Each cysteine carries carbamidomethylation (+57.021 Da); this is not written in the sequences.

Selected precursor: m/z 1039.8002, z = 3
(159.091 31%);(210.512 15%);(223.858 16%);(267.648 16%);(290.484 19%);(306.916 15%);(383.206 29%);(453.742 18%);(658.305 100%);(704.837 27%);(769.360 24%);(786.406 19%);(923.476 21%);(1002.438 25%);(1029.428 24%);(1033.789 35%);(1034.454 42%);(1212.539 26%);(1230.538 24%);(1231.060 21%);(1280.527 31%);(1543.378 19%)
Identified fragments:
ion	m/z
y7	658.305
y8	786.406
y9	923.476
y14(2+)	704.837
y15(2+)	769.360
b18(2+)	1029.428
b21(2+)	1230.538
b3-H2O	383.206
precursor-H2O(3+)	1033.789
imm(W)	159.091
Best hit: LTWASHEKMHEDDEGPGHHHKPGLGEDA - 60%
Observed mass: 3116.379 Da

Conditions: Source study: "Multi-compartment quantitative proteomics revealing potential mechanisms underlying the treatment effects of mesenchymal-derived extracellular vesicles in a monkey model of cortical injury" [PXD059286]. In terms of species, the sample is from Macaca mulatta. The sample: material: depleted plasma; health: cortical injury of primary motor cortex; time: 14 days after injury (before second infusion). Digested with trypsin. The measurements used Orbitrap Fusion Lumos as the mass spectrometer and HCD for fragmentation.